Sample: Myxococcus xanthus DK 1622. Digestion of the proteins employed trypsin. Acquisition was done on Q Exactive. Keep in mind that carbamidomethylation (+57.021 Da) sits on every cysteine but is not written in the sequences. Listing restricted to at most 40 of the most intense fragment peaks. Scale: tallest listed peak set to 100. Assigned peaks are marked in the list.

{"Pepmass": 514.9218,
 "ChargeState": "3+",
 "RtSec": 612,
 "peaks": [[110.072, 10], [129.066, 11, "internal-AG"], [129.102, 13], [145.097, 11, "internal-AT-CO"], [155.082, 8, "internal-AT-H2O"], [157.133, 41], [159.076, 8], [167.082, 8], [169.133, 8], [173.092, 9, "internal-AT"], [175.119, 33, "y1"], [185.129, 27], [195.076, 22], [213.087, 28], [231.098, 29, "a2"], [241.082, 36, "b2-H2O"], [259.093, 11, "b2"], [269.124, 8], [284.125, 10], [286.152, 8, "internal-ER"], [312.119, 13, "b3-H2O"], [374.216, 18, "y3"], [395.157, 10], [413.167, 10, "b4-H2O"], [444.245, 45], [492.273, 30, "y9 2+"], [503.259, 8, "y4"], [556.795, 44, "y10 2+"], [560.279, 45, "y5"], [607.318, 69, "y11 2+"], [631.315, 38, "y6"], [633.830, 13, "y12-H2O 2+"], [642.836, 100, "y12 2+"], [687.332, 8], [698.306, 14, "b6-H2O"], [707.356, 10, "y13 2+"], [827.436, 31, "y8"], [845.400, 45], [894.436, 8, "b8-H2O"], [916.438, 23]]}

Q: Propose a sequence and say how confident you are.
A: EEATERPVAGEQAR - 99%

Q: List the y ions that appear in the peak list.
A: y1, y3, y4, y5, y6, y8, y9, y10, y11, y12 and y13.

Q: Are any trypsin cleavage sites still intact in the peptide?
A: No site was missed.